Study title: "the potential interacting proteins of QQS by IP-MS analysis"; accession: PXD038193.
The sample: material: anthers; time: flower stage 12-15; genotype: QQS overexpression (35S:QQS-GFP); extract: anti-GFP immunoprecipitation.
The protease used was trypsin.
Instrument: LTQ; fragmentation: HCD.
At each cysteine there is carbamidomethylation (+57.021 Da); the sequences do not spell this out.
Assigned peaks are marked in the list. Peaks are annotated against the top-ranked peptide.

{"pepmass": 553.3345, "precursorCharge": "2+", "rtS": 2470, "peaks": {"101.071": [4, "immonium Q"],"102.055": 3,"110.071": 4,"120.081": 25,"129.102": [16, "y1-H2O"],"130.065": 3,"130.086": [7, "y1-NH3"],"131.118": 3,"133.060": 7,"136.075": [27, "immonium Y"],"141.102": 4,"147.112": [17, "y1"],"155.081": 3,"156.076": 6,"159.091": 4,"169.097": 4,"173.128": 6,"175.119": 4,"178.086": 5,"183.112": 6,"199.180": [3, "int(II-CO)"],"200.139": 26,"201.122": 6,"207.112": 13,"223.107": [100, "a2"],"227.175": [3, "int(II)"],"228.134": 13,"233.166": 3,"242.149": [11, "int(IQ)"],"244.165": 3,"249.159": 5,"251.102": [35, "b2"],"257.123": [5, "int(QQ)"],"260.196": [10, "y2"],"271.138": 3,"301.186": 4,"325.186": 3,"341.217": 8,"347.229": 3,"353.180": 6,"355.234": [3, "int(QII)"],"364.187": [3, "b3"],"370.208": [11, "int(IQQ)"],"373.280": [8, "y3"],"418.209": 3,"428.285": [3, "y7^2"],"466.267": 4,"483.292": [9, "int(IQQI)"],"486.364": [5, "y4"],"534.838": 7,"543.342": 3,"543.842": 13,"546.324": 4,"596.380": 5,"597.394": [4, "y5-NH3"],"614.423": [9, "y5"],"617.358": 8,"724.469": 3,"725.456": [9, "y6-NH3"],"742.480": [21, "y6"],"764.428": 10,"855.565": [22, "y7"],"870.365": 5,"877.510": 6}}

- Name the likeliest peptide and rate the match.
  SYIQQIILK, probability 99%

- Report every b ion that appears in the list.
  b2 and b3.

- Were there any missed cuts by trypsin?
  None were missed.